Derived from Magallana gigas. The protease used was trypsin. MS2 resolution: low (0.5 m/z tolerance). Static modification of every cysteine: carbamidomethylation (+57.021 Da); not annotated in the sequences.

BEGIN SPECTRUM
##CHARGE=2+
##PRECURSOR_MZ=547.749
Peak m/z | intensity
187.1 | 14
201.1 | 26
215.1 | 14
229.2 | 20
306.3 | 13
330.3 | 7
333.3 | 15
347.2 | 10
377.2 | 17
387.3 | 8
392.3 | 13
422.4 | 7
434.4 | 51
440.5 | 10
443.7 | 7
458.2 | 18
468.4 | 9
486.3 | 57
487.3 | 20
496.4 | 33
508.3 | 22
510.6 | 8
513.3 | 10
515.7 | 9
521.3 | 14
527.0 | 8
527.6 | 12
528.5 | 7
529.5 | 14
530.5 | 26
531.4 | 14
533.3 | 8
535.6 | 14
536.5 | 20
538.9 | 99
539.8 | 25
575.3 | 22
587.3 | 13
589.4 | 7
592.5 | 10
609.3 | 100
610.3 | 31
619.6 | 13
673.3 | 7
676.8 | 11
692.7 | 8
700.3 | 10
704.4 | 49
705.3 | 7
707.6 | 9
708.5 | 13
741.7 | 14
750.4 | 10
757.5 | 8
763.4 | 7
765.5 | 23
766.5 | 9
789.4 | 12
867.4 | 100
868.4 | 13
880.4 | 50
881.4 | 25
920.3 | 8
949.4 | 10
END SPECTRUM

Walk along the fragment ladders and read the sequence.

Precursor: m/z 547.749; charge: 2+; neutral mass: 1093.483 Da.

y series from the C-terminal end, starting value H2O + H+ (19.018):
y2 306.3: +287.3 = tentatively M + R, or T + W, order unknown
y3 377.2: +70.9 = A
y4 508.3: +131.1 = M
y5 609.3: +101.0 = T
y6 708.5: +99.2 = V
y7 765.5: +57.0 = G
y8 880.4: +114.9 = D
Remaining mass between the last y ion and MH+: 214.1 = tentatively D + V, or L/I + T, order unknown

b series (read from the N-terminus; start 1.007, a proton):
b2 215.1: +214.1 = tentatively D + V, or L/I + T, order unknown
b3 330.3: +115.2 = D
b4 387.3: +57.0 = G
b5 486.3: +99.0 = V
b6 587.3: +101.0 = T
b8 789.4: +202.1 = tentatively A + M, or D + S, or T + T, order unknown
b9 920.3: +130.9 = M
Gap from the last b ion to MH+ - H2O: 156.2 = R

Putting the steps together: <gap 214.1>DGVTMAMR. This is not a full sequence.

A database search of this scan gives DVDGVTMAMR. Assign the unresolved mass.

Gap 214.1 -> DV (214.095)
Total: 1093.490 Da calculated, 1093.483 Da from the precursor.

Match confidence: secure
Assigned peaks:
187.1,a2
215.1,b2
306.3,y2
330.3,b3
377.2,y3
387.3,b4
486.3,b5
487.3,b5 13C
508.3,y4
538.9,p-H2O++
587.3,b6
609.3,y5
610.3,y5 13C
700.3,b7-H2O
708.5,y6
765.5,y7
766.5,y7 13C
789.4,b8
880.4,y8
881.4,y8 13C
920.3,b9